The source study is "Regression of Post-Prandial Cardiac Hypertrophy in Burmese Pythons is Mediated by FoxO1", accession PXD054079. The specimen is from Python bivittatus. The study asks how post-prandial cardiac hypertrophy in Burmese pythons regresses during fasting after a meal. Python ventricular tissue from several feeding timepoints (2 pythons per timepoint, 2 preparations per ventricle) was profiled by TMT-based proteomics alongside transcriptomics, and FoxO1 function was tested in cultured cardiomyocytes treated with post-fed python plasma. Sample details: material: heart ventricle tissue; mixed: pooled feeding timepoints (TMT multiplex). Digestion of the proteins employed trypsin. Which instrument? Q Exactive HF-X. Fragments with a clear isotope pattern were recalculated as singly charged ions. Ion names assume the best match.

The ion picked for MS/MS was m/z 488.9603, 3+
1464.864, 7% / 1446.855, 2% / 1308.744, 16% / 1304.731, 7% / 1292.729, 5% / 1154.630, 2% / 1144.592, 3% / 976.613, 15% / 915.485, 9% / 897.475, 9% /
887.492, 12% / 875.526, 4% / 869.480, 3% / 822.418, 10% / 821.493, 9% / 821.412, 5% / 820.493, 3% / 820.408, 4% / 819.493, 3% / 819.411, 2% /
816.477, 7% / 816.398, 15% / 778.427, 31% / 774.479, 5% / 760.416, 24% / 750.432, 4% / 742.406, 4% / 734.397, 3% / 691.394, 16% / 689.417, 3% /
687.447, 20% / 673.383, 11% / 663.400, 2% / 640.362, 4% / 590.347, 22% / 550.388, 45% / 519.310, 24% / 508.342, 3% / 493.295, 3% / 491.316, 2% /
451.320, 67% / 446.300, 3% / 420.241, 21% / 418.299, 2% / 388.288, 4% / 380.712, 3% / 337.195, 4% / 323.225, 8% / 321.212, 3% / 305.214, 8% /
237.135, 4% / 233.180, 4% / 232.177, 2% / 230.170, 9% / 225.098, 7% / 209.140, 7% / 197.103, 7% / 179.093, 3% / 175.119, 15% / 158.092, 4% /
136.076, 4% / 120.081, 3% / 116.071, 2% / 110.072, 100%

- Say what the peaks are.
  451.32	y1 +K[TMTpro]
550.39	y2 +V
687.45	y3 +H
774.48	y4 +S
875.53	y5 +T
420.24	b1 +[TMTpro]-D
519.31	b2 +V
590.35	b3 +A
691.39	b4 +T
778.43	b5 +S
915.49	b6 +H
673.38	b4-18
760.42	b5-18
897.48	b6-18
491.32	a2
663.40	a4
750.43	a5
887.49	a6
1464.86	prec
197.10	internal SH-28
209.14	internal HV-28
225.10	internal SH
237.14	internal HV
110.07	imm H
305.21	whole tag

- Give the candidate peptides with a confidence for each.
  {"[TMTpro]-DVATSHVK[TMTpro]": "very strong, 99%"}